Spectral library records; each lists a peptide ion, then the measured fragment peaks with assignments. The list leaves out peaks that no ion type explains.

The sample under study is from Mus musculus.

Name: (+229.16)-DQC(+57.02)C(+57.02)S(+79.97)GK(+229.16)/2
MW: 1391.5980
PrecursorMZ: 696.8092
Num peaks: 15
230.171 100 tag ion
345.198 36 b1
376.277 26 y1
433.298 18 y2
445.262 9 a2
473.257 14 b2
502.320 9 y3-98
605.294 13 a3
633.289 13 b3
647.820 30 p-98^2
662.354 5 y4-98
765.324 8 a4
793.320 6 b4
862.340 6 b5-98
950.442 5 y6-98
How sure: 99%

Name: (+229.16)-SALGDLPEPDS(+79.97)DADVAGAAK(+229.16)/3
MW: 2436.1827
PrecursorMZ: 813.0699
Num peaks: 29
185.093 3 int(PD-28)
199.108 3 int(PE-28)
213.088 6 int(PD)
227.103 7 int(PE)
230.171 27 tag ion
317.203 6 b1
360.245 4 a2
376.277 26 y1
380.087 2 int(PDS(+79.97))
388.240 13 b2
447.314 24 y2
473.330 5 a3
495.113 6 int(PDS(+79.97)D)
501.325 11 b3
518.351 9 y3
558.346 7 b4
566.150 2 int(PDS(+79.97)DA)
575.373 46 y4
646.410 38 y5
673.373 100 b5
681.178 12 int(PDS(+79.97)DAD)
745.479 7 y6
758.463 6 a6
786.458 36 b6
860.506 6 y7
883.511 6 b7
931.544 2 y8
984.559 9 a8
1012.554 25 b8
How sure: 99%

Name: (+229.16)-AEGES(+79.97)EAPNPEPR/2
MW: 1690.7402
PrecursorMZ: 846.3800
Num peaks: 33
158.093 8 y1-17
175.120 25 y1
199.108 6 int(PE-28)
212.104 23 int(PN)
227.103 10 int(PE)
230.171 75 tag ion
254.162 5 y2-18
255.146 46 y2-17
272.172 100 y2
273.213 21 a1
301.208 22 b1
341.146 11 int(NPE)
402.256 12 a2
430.251 23 b2
438.200 8 int(PNPE)
481.242 9 y4-17
487.273 9 b3
498.268 16 y4
588.321 10 a4
595.285 8 y5-17
616.315 13 b4
685.337 13 b5-98
709.365 18 y6
780.403 22 y7
797.391 22 p-98^2
797.893 32 p-98^2 iso1
814.380 28 b6-98
885.418 29 b7-98
978.467 7 y9-98
1096.514 15 b9-98
1164.531 9 y11-98
1165.533 9 y11-98 iso1
1293.572 6 y12-98
How sure: 99%

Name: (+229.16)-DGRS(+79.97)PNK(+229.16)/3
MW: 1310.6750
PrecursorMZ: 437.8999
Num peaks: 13
112.088 7 Imm-R-17
230.171 100 tag ion
279.665 29 b3^2
314.175 28 b4-98^2
345.198 16 b1
376.277 66 y1
402.220 13 b2
405.241 13 p-98^3
435.262 7 y6-98^2
473.293 7 y2-17
490.321 22 y2
541.295 12 b3-17
587.374 28 y3
How sure: 99%